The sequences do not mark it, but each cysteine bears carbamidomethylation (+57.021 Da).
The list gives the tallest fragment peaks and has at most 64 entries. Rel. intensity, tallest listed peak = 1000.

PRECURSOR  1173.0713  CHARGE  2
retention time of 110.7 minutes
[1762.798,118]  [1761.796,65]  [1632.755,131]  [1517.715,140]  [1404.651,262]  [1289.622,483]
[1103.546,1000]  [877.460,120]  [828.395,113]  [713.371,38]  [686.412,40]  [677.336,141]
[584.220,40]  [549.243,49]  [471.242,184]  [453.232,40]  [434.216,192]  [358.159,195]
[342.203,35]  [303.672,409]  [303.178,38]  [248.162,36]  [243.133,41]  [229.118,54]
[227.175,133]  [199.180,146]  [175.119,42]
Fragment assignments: 175.119 y(1) +R, 303.178 y(2) +Q, 434.216 y(3) +M, 549.243 y(4) +D, 677.336 y(5) +K, 877.460 y(7) +SI, 1103.546 y(9) +PE, 1289.622 y(10) +W, 1404.651 y(11) +D, 1632.755 y(13) +DL, 1761.796 y(14) +E, 227.175 b(2) +LL, 471.242 b(4) +ED, 713.371 b(6) +LE, 828.395 b(7) +D, 453.232 b(4)-H2O, 199.180 a(2), 229.118 int. DL, 243.133 int. LE, 358.159 int. LED, 1762.798 y(14) M+1
Plausible peptides: {"LLEDLEDLDWPESIKDMQR": "99%"}
Chemical formula: C102H161N25O36S
Precursor mass error: +1.0 ppm
Matched intensity: 84%
Source protein: Leucine--tRNA ligase (leuS, Q8DS85)
Observed mass: 2344.128 Da

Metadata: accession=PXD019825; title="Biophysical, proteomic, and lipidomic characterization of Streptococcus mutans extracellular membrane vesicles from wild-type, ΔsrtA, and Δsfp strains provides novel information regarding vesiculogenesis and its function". The specimen is from Streptococcus mutans serotype C. The sample: material: cytoplasmic membrane; medium: Terleckyj defined medium; genotype: wild type. Peptides were generated by digestion with trypsin. These spectra were measured on Q Exactive HF.